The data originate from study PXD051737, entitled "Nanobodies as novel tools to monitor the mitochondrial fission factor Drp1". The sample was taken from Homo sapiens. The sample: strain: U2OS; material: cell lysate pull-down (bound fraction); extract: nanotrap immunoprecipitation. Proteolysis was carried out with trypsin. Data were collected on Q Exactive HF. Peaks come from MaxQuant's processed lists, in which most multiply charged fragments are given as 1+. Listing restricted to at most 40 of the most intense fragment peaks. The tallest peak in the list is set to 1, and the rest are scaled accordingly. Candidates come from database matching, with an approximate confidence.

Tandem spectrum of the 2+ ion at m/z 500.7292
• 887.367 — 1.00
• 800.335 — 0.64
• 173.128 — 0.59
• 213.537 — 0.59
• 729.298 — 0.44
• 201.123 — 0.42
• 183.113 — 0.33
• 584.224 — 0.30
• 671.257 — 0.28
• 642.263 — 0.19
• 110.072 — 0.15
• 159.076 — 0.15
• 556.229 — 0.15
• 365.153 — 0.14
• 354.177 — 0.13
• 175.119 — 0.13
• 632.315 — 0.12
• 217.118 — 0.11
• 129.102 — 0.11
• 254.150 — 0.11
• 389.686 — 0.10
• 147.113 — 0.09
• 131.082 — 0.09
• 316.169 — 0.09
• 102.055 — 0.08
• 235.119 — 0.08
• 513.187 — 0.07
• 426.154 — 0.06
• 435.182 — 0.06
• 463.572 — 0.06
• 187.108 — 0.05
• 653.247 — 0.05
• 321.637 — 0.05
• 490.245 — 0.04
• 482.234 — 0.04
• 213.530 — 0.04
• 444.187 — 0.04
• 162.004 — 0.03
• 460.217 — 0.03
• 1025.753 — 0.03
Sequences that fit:
- ISASC(+57.02)QHPT, 0.99
PTMs: carbamidomethylation on C5
Calculated mass: 999.4444 Da
Precursor error: -0.5 ppm
Intensity explained: 68%
Backbone bonds with an ion: 7 of 8
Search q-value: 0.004
Observed mass: 999.444 Da
Specificity: one end was not made by the enzyme
Order not fixed by the main ion series: P8-T9
Identified fragments: y8 887.367, y7 800.335, a2 173.128, y6 729.298, b2 201.123, b2-H2O 183.113, y5 642.263, imm(H) 110.072, int(SA) 159.076, y6++ 365.153, y3 354.177, y2 217.118, b3-H2O 254.150, int(SA-CO) 131.082, y1-H2O 102.055, int(HP) 235.119, int(SC(+57.02)QH) 513.187, int(C(+57.02)QH) 426.154, y8-H2O++ 435.182, y5++ 321.637, y4 482.234, y8++ 444.187